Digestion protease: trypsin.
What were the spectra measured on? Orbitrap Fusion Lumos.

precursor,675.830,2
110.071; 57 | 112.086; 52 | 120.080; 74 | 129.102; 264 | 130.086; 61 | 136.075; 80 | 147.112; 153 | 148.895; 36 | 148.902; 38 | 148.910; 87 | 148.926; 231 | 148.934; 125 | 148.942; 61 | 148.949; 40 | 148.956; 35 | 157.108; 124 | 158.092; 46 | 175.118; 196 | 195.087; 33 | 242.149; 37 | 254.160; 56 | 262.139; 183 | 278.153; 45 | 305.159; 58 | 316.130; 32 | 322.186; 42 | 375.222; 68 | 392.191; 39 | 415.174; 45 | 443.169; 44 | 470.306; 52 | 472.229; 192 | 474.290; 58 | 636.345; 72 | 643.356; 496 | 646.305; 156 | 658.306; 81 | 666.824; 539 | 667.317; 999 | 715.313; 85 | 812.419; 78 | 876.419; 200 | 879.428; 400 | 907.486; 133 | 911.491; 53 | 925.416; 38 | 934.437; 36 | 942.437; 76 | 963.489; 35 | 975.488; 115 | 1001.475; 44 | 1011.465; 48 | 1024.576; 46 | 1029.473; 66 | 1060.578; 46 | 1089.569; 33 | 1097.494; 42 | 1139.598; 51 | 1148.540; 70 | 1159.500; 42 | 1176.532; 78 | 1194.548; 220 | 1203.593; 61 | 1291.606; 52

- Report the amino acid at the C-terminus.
  R = arginine.

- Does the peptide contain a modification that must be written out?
  Yep: dioxidation on W3.

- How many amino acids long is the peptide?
  Its length is 11 residues.

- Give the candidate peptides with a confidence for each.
  RPW[Dioxidation]GGELNSFR
Certainty: 90%

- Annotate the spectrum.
  R-NH3 immonium 112.086 | F immonium 120.080 | y1-H2O 157.108 | y1-NH3 158.092 | y1 175.118 | b2 254.160 | y2-NH3 305.159 | int PW[Dioxidation] 316.130 | y2 322.186 | y3-NH3 392.191 | b3 472.229 | y5 636.345 | precursor-H2O²⁺ 666.824 | precursor-NH3²⁺ 667.317 | b6 715.313 | y8 879.428 | b8-NH3 925.416 | b8 942.437 | a9 1001.475 | b9-H2O 1011.465 | b9 1029.473 | y9 1097.494 | a10 1148.540 | b10 1176.532 | y10 1194.548

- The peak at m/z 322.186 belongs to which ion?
  m/z 322.186 represents y2, namely the last 2 residues (FR), charge 1+.

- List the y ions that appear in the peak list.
  y1, y2, y5, y8, y9 and y10.